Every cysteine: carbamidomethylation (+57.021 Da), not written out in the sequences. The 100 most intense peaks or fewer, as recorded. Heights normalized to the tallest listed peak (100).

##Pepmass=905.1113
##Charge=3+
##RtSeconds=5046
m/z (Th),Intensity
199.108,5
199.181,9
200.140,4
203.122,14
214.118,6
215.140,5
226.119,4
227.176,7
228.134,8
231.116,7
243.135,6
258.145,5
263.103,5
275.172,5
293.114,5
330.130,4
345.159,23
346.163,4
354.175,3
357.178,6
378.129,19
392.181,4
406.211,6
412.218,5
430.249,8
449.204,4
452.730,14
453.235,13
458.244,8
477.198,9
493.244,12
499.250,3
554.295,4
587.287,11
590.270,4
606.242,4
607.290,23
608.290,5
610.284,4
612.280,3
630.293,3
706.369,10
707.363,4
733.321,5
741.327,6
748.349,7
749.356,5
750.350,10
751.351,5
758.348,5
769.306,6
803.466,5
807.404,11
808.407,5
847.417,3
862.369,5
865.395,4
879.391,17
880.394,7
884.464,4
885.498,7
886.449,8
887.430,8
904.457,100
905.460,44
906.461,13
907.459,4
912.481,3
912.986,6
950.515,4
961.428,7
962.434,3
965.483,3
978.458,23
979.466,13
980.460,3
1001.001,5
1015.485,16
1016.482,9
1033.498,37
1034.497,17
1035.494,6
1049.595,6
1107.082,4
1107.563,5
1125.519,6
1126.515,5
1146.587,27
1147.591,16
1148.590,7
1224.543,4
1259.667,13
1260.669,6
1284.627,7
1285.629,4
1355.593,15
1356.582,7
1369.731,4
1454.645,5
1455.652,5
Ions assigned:
275.172: y2 +QK
406.211: y3 +M
493.244: y4 +S
607.290: y5 +N
807.404: y7 +TV
452.730: y8^2 +P
1033.498: y9 +E
1146.587: y10 +I
1259.667: y11 +L
231.116: b2 +MV
345.159: b3 +N
458.244: b4 +I
587.287: b5 +E
750.350: b6 +Y
879.391: b7 +E
978.458: b8 +V
1125.519: b9 +F
1355.593: b11 +DD
1454.645: b12 +V
258.145: y2-NH3
886.449: y8-H2O
887.430: y8-NH3
1015.485: y9-H2O
733.321: b6-NH3
862.369: b7-NH3
961.428: b8-NH3
203.122: a2
430.249: a4
199.108: PT internal
199.181: LI-CO internal
200.140: NI-CO internal
214.118: VN internal
215.140: IE-CO internal
227.176: LI internal
228.134: NI internal
243.135: IE internal
263.103: FD internal
293.114: EY internal
330.130: DDV internal
357.178: NIE internal
378.129: FDD internal
392.181: YEV internal
412.218: PTVN internal
477.198: VFDD internal
499.250: PTVNS internal
630.293: PTVNSM internal
346.163: b3 13C
453.235: y8^2 13C
608.290: y5 13C
751.351: b6 13C
808.407: y7 13C
880.394: b7 13C
962.434: b8-NH3 13C
979.466: b8 13C
1016.482: y9-H2O 13C
1034.497: y9 13C
1035.494: y9 13C2
1126.515: b9 13C
1147.591: y10 13C
1148.590: y10 13C2
1260.669: y11 13C
1455.652: b12 13C
Sequence: MVNIEYEVFDDVLIEPTVNSMQK, probability 0.99
Modified residues: none | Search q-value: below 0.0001 | Neutral mass: 2712.312 Da | Order not fixed by the main ion series: M1-V2, T17-V18, Q22-K23

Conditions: The enzyme used for digestion was trypsin. Fragmentation type: HCD.